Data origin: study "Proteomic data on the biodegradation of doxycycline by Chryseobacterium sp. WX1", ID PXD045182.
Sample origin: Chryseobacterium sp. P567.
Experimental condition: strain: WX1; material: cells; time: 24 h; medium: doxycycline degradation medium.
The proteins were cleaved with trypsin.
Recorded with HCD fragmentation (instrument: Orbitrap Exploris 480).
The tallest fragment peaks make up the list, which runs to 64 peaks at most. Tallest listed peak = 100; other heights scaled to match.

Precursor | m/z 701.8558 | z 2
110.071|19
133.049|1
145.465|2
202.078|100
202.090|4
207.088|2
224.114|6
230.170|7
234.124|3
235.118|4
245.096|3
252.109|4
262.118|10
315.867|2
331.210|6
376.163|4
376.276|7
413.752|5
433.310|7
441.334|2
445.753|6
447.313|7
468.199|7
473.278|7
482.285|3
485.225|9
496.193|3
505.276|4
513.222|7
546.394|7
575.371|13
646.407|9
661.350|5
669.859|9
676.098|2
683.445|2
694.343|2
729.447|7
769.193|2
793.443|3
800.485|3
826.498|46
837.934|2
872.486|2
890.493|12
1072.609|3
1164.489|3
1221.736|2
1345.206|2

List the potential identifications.
NFNHPM(ox)AGAAK(tmt) 99%

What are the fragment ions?
imm. H	110.07
intact tag	230.17
a2	234.12
b2-NH3	245.10
b2	262.12
b3	376.16
y1	376.28
y7-CH4SO++	413.75
y7++	445.75
y2	447.31
a4	485.23
b4-NH3	496.19
b4	513.22
y4	575.37
y5	646.41
precursor-CH4SO++	669.86
y6-CH4SO	729.45
y6	793.44
y7-CH4SO	826.50
y7	890.49

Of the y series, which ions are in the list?
y1, y2, y4, y5, y6 and y7.

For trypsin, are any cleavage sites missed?
Zero missed sites.